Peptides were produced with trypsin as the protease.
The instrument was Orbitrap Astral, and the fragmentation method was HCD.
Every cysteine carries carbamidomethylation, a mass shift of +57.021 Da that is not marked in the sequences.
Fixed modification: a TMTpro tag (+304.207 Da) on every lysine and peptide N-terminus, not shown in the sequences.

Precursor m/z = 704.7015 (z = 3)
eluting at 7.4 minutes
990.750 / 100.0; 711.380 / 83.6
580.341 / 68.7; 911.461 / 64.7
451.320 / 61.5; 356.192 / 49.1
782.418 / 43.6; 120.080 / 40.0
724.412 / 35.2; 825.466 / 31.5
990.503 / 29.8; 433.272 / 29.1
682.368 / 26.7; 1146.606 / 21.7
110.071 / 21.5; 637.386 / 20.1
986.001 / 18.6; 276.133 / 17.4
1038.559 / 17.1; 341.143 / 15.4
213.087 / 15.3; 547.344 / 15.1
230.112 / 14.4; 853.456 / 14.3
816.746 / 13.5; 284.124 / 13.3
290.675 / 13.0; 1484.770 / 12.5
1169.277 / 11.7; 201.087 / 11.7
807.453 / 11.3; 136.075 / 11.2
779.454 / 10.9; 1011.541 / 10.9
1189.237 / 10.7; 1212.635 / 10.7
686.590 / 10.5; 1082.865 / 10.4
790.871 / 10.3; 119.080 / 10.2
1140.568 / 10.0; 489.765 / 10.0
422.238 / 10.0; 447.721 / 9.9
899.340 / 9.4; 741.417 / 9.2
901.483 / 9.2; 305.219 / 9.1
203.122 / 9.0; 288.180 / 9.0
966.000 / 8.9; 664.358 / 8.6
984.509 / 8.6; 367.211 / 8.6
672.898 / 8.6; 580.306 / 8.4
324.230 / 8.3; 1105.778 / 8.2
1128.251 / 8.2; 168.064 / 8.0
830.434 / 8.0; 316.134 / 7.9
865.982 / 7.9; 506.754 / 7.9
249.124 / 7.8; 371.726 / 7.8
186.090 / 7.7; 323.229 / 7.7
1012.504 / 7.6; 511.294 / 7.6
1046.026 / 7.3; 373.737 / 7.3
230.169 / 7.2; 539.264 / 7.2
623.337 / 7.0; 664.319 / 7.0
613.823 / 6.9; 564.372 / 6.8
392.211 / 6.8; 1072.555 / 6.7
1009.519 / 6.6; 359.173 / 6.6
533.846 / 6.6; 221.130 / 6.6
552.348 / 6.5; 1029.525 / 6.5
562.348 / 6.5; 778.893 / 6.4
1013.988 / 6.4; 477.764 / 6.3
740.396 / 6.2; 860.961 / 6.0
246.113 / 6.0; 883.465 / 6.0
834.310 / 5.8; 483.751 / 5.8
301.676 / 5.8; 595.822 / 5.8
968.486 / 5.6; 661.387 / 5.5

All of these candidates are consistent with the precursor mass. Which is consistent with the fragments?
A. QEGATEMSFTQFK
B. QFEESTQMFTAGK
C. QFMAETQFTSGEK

Option C. Matched fragment ions of the b and y series: 2 for A, 3 for B and 11 for C.

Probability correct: 99%
Ion assignments: 120.080 = F immonium | 433.272 = b1 | 451.320 = y1 | 477.764 = y6-H2O^2 | 552.348 = a2 | 562.348 = y2-H2O | 580.341 = b2 | 637.386 = y3 | 711.380 = b3 | 724.412 = y4 | 782.418 = b4 | 807.453 = y5-H2O | 825.466 = y5 | 883.465 = a5 | 911.461 = b5 | 984.509 = a6 | 1012.504 = b6 | 1140.568 = b7